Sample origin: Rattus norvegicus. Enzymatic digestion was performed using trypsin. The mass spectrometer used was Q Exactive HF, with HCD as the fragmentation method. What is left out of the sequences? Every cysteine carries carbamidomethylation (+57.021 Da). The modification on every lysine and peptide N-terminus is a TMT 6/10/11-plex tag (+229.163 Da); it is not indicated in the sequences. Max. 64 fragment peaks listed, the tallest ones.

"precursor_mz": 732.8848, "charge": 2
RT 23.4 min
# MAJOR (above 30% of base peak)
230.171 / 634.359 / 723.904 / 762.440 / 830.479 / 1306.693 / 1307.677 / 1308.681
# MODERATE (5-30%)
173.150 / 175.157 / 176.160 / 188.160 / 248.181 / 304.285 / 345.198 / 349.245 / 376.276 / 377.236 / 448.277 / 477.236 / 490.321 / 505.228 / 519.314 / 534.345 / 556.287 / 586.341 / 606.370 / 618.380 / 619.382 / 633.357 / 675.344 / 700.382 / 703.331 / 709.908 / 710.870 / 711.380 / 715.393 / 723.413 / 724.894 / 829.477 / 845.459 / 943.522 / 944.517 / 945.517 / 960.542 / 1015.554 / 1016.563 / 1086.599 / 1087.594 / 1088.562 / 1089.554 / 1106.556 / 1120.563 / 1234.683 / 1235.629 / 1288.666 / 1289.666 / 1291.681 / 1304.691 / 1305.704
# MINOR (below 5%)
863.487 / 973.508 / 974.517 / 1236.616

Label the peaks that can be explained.
mz,ion
230.17,intact tag
345.20,b1
376.28,y1
477.24,a2
505.23,b2
534.35,y3
703.33,b4
762.44,y5
863.49,y6
943.52,y7-NH3
960.54,y7
1120.56,y8

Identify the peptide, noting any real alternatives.
DCPTPMGTK
Probability: 0.99
Further peaks fit a co-eluting peptide: FAANPNQNK/2 at m/z 731.42, with b2 448.28, y2 490.32, b3 519.31, y3 618.38, b4 633.36, y5 829.48